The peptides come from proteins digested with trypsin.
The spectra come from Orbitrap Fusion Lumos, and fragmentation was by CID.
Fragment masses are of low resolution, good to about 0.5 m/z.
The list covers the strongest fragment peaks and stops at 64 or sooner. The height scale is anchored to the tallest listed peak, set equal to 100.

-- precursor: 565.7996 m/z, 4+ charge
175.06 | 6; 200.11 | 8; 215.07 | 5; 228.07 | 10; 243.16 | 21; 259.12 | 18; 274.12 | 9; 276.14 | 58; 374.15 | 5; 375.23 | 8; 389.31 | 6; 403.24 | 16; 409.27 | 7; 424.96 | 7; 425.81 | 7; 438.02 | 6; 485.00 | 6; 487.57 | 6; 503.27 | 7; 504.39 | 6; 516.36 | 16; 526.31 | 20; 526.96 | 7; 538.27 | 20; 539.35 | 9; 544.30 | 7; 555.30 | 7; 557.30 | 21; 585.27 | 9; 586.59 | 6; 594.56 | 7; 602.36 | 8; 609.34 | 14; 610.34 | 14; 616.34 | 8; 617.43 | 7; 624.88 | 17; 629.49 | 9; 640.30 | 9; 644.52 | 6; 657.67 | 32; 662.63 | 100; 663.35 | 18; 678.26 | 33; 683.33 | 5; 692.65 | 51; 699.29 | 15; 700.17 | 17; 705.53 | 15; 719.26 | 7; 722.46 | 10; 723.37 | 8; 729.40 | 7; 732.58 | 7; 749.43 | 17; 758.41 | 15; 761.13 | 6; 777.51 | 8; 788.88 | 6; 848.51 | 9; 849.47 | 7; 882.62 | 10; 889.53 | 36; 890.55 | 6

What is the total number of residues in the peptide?
Its length is 19 residues.

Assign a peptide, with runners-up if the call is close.
FQLNVFKPVMAHAC[Carbamidomethyl]LESIR - 99%

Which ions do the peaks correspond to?
662.63,y17^3
276.14,b2
692.65,y12^2
259.12,b2-NH3
624.88,y16^3
749.43,b6
848.51,y7
585.27,b5-NH3 or y10-H2O^2
629.49,b11-H2O^2 or b16^3
777.51,y6
375.23,y3
602.36,b5
503.27,b4
175.06,y1

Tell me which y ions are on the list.
y1, y3, y6, y7, y12, y16 and y17.

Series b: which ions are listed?
b2, b4, b5 and b6.